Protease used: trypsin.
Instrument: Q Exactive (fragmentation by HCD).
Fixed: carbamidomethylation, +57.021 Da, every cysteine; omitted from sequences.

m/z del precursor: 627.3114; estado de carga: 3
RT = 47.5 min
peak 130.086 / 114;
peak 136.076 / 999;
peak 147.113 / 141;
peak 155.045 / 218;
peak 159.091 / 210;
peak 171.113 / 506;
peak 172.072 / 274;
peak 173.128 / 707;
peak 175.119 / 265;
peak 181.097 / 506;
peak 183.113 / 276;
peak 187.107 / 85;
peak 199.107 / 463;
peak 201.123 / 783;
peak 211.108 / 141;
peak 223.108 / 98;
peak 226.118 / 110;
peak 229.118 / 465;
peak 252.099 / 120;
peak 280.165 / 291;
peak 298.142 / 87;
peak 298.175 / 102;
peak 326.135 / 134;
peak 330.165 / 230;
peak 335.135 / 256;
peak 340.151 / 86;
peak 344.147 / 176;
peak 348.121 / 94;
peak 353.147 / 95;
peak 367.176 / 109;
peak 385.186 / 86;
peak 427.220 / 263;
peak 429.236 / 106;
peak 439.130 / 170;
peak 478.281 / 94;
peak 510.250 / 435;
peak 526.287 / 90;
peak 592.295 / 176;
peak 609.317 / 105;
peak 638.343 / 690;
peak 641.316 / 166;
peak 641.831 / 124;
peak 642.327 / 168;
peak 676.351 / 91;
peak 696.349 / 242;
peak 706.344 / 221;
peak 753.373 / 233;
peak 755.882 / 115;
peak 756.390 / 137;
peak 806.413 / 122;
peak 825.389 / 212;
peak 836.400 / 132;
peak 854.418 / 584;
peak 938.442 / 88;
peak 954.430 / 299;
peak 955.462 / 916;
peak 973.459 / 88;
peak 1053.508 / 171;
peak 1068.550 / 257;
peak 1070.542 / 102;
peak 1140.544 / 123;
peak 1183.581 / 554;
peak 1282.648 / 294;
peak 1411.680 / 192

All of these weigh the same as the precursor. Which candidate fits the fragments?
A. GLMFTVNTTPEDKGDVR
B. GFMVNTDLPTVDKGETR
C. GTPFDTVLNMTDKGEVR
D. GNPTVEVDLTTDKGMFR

D. Per candidate, the matched b and y ions number 2 for A, 1 for B, 1 for C and 16 for D.

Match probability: 0.99
Peak annotations: {"155.045": "b2-17", "172.072": "b2", "175.119": "y1", "252.099": "b3-17", "280.165": "internal PTV-18", "298.175": "internal PTV", "326.135": "internal EVD-18", "330.165": "internal TVE", "344.147": "internal EVD", "353.147": "b4-17", "427.220": "internal PTVE", "429.236": "internal TVEV", "510.250": "y4", "526.287": "internal PTVEV", "592.295": "y10^2", "638.343": "y5", "641.316": "internal PTVEVD", "641.831": "y11^2", "706.344": "y12^2", "753.373": "y6", "755.882": "y13^2", "756.390": "y13^2 13C", "806.413": "y14^2", "836.400": "y7-18", "854.418": "y7", "938.442": "y8-17", "955.462": "y8", "1068.550": "y9", "1183.581": "y10", "1282.648": "y11", "1411.680": "y12"}